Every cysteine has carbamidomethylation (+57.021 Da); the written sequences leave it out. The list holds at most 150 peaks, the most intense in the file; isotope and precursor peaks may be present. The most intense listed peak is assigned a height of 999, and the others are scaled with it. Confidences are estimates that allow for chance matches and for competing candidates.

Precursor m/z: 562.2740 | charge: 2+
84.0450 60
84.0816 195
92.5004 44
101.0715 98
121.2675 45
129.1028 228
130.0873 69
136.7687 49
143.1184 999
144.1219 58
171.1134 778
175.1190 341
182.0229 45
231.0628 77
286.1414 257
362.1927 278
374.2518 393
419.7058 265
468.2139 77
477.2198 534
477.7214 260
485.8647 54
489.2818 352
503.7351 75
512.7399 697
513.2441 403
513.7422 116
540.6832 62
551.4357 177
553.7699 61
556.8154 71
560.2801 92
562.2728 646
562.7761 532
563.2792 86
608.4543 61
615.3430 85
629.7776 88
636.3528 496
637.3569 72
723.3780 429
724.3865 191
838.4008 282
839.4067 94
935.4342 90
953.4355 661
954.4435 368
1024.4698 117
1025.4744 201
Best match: VADN(deam)SFDAKR
ID confidence: 99%
Also possible: -
Molecular formula: C47H74N14O18 | Error: +2.6 ppm | Share of listed intensity explained: 87% | Bonds covered: 8 of 9 | Protein: Nucleolar and coiled-body phosphoprotein 1 (NOLC1, Q14978) | Protein positions: 639-648 | Species: Homo sapiens | Order not fixed by the main ion series: A8-K9
Fragment matches:
| m/z | ion |
|---|---|
| 175.1190 | y1 |
| 374.2518 | y3 |
| 489.2818 | y4 |
| 636.3528 | y5 |
| 723.3780 | y6 |
| 362.1927 | y6 2+ |
| 838.4008 | y7 |
| 419.7058 | y7 2+ |
| 953.4355 | y8 |
| 477.2198 | y8 2+ |
| 1024.4698 | y9 |
| 512.7399 | y9 2+ |
| 171.1134 | b2 |
| 286.1414 | b3 |
| 935.4342 | y8-H2O |
| 468.2139 | y8-H2O 2+ |
| 503.7351 | y9-H2O 2+ |
| 143.1184 | a2 |
| 562.2728 | prec 2+ |
| 231.0628 | DN(deam) internal |
| 84.0816 | Imm-K-NH3 |
| 144.1219 | a2 M+1 |
| 477.7214 | y8 2+ M+1 |
| 513.2441 | y9 2+ M+1 |
| 513.7422 | y9 2+ M+2 |
| 562.7761 | prec 2+ M+1 |
| 563.2792 | prec 2+ M+2 |
| 637.3569 | y5 M+1 |
| 724.3865 | y6 M+1 |
| 839.4067 | y7 M+1 |
| 954.4435 | y8 M+1 |

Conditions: Biological source: Homo sapiens. Cleavage enzyme: trypsin. Precursor fragmentation: HCD.